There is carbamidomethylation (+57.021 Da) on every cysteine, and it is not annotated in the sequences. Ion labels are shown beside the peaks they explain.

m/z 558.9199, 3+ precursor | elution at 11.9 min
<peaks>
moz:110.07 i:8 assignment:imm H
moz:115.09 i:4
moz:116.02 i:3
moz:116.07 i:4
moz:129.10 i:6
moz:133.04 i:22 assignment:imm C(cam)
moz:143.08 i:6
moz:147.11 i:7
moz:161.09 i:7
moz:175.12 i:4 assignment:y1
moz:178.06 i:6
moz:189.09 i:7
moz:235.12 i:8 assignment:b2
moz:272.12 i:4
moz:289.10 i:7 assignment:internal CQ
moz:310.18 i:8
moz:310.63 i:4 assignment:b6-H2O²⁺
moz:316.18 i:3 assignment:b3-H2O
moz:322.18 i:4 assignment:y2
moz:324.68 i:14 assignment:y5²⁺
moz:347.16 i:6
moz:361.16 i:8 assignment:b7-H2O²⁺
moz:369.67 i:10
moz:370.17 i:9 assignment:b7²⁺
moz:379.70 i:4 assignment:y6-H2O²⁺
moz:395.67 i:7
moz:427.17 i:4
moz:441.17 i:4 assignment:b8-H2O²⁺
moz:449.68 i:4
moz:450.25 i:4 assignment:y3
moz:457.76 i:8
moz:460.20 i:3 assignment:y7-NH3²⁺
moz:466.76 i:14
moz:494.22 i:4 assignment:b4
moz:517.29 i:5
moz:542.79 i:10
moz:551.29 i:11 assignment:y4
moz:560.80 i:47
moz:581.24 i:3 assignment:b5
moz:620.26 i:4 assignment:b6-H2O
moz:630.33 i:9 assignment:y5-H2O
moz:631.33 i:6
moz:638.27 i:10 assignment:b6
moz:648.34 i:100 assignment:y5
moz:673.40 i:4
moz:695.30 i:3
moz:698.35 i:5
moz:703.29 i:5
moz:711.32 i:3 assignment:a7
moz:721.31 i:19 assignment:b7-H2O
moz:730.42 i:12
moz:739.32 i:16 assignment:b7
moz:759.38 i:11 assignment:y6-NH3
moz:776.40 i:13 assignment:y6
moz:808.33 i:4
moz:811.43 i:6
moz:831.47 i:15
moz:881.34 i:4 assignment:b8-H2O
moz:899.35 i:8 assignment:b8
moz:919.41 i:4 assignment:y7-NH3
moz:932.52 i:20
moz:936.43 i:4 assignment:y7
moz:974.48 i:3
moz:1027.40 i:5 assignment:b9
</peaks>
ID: HPVCSGTCQPTQFR
Assignment confidence: 99%
PTMs: only the fixed ones
Molecular formula: C69H107N23O22S2
Error: -1.4 ppm
Matched intensity: 57%
Bond coverage: 11 of 13
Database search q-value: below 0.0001
Source protein: Kunitz-type protease inhibitor 1 (SPINT1, O43278)
Order not fixed by the main ion series: H1-P2, V3-C4

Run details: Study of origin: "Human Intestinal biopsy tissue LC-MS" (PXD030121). Species: Homo sapiens. Conditions of this sample: material: colon biopsy tissue; clinical group: severe ulcerative colitis; treatment: none (no infliximab history). Digestion: trypsin. MS2 spectra: HCD, acquired on Orbitrap Exploris 480.